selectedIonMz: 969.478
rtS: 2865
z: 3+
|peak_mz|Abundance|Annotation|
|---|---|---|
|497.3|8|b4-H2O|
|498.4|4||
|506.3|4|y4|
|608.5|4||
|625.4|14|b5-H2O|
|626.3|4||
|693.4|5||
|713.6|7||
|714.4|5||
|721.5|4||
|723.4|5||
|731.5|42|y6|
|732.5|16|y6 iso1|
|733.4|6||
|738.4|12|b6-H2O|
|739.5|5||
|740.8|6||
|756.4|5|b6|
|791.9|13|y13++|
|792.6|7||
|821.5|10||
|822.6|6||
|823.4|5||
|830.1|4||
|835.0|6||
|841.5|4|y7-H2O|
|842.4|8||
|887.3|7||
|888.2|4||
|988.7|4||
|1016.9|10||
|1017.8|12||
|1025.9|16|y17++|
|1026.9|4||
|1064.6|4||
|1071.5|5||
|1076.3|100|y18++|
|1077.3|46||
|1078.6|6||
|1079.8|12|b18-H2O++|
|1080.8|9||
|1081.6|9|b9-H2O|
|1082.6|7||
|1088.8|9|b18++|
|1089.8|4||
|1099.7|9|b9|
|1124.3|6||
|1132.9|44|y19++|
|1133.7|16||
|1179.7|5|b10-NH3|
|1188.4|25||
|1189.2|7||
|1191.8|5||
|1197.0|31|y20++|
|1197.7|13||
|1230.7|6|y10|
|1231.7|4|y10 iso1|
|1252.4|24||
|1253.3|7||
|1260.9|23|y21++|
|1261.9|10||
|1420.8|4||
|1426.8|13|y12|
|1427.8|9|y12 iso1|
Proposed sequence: EAK(cm)QQITQNPQRPVNEQQPQTEEK
Match confidence: doubtful
Measured neutral mass: 2905.412 Da

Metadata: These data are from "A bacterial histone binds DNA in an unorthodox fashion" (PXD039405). Experimental condition: organism: Bdellovibrio bacteriovorus; material: cells; extract: sucrose gradient top fraction (soluble cytosolic proteins); method: LTQ Orbitrap Velos, CID, 120 min stepped gradient. Protein digestion was performed with trypsin. These are CID spectra. Fragment m/z values are accurate only to about 0.5.